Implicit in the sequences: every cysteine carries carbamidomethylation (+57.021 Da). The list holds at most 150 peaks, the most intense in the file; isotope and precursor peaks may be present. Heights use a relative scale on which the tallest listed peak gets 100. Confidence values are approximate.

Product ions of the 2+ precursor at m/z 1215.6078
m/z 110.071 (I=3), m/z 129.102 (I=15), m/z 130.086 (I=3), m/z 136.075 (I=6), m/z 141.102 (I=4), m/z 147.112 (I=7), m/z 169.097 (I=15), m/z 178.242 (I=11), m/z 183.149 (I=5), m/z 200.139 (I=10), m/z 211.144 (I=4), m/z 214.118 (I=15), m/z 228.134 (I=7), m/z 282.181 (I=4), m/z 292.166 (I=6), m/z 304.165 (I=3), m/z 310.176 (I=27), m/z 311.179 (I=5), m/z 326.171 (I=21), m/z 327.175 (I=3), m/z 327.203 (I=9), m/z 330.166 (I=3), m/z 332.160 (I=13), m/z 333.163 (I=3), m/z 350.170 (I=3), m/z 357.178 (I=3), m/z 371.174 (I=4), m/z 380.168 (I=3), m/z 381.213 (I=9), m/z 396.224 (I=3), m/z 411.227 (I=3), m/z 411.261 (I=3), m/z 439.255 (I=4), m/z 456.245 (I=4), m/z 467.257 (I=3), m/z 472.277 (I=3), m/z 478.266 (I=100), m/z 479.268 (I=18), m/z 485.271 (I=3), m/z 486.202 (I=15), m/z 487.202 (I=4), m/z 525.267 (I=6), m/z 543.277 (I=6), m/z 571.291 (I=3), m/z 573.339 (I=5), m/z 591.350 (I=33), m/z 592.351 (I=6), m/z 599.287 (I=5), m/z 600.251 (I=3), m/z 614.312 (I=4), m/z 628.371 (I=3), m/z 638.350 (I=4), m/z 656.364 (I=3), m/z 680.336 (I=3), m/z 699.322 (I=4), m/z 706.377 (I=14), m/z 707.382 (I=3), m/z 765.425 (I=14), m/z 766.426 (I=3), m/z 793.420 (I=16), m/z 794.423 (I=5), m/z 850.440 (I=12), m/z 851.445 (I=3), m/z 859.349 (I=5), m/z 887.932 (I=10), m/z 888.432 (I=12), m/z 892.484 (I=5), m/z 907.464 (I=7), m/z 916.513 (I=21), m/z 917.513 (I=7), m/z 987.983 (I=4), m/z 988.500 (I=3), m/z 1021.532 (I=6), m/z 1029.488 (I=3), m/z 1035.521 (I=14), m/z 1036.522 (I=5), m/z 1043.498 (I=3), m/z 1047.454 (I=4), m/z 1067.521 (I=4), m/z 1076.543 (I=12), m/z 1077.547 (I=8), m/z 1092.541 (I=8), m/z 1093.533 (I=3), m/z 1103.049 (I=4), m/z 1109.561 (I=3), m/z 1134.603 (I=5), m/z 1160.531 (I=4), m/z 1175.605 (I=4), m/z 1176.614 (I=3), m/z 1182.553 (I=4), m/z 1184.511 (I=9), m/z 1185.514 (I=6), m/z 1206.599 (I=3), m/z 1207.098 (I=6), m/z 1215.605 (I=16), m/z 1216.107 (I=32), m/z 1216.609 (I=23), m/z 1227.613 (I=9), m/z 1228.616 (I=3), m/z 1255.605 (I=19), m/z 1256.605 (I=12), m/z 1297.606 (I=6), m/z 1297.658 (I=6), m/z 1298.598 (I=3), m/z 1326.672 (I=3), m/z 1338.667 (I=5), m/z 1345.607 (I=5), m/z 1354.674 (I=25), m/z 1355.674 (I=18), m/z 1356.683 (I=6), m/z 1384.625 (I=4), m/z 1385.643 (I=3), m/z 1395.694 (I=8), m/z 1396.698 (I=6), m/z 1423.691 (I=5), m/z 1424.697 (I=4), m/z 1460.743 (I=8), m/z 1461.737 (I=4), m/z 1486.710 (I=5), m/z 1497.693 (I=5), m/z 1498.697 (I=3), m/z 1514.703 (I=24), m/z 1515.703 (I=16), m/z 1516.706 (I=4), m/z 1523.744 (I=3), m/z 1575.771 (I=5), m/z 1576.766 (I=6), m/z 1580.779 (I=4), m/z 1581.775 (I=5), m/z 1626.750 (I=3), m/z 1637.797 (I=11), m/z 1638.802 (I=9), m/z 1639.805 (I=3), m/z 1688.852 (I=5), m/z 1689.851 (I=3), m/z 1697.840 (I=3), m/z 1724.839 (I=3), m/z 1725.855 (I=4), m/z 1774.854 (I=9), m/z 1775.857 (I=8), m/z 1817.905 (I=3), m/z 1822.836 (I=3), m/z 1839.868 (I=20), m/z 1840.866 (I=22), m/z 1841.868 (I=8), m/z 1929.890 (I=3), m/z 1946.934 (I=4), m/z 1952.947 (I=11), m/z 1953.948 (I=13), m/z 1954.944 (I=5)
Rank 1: VNIESLHGGQGYVCPIDLPAYK [0.99]
Mods: only the fixed ones | Elemental formula: C109H168N28O33S | Share of listed intensity explained: 80% | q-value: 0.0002 | Neutral mass: 2429.201 Da | Order not shown by the fragments: V1-N2, P15-I16
Fragment annotation: 110.071 imm H, 129.102 y1-H2O+, 130.086 y1-NH3+, 136.075 imm Y, 141.102 internal-PA-CO, 147.112 y1+, 169.097 internal-PA, 183.149 internal-PI-CO, 211.144 internal-PI, 214.118 b2+, 282.181 internal-LPA, 292.166 y2-H2O+, 310.176 y2+, 311.179 y2+ iso1, 326.171 internal-PID, 327.175 internal-PID iso1, 327.203 b3+, 330.166 internal-IES, 332.160 internal-PAY, 333.163 internal-PAY iso1, 357.178 internal-NIE, 371.174 internal-CPI, 380.168 internal-HGGQ, 381.213 y3+, 439.255 internal-PIDL, 456.245 b4+, 478.266 y4+, 479.268 y4+ iso1, 486.202 internal-CPID, 487.202 internal-CPID iso1, 525.267 b5-H2O+, 543.277 b5+, 591.350 y5+, 592.351 y5+ iso1, 638.350 b6-H2O+, 656.364 b6+, 706.377 y6+, 707.382 y6+ iso1, 765.425 a7+, 766.426 a7+ iso1, 793.420 b7+, 794.423 b7+ iso1, 850.440 b8+, 851.445 b8+ iso1, 887.932 y16++, 888.432 y16++ iso1, 907.464 b9+, 916.513 y8+, 917.513 y8+ iso1, 987.983 y18++, 1035.521 b10+, 1036.522 b10+ iso1, 1043.498 y19-H2O++, 1076.543 y9+, 1077.547 y9+ iso1, 1092.541 b11+, 1175.605 y10+, 1176.614 y10+ iso1, 1206.599 parent-H2O++, 1207.098 parent-NH3++, 1215.605 parent++, 1216.107 parent++ iso1, 1216.609 parent++ iso2, 1227.613 a12+, 1228.616 a12+ iso1, 1255.605 b12+, 1256.605 b12+ iso1, 1326.672 a13+, 1338.667 y11+, 1354.674 b13+, 1355.674 b13+ iso1, 1356.683 b13+ iso2, 1395.694 y12+, 1396.698 y12+ iso1, 1486.710 a14+, 1514.703 b14+, 1515.703 b14+ iso1, 1516.706 b14+ iso2, 1523.744 y13+, 1580.779 y14+, 1581.775 y14+ iso1, 1637.797 y15+, 1638.802 y15+ iso1, 1639.805 y15+ iso2, 1724.839 b16+, 1725.855 b16+ iso1, 1774.854 y16+, 1775.857 y16+ iso1, 1822.836 b17-NH3+, 1839.868 b17+, 1840.866 b17+ iso1, 1841.868 b17+ iso2, 1952.947 b18+, 1953.948 b18+ iso1, 1954.944 b18+ iso2
Likely also present: NLKEEEIDYYIETYRPLDK, charge 2, m/z 1216.10; its peaks: 228.134 b2+, 472.277 y4+, 485.271 b4+, 614.312 b5+, 892.484 y7+, 1021.532 y8+, 1460.743 y11+, 1575.771 y12+, 1688.852 y13+, 1817.905 y14+, 1946.934 y15+

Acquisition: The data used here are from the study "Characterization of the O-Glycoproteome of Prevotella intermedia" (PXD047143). Taxon: Prevotella intermedia ATCC 25611 = DSM 20706. Digest: trypsin. Tandem mass spectra were obtained on Orbitrap Fusion Lumos by means of HCD fragmentation.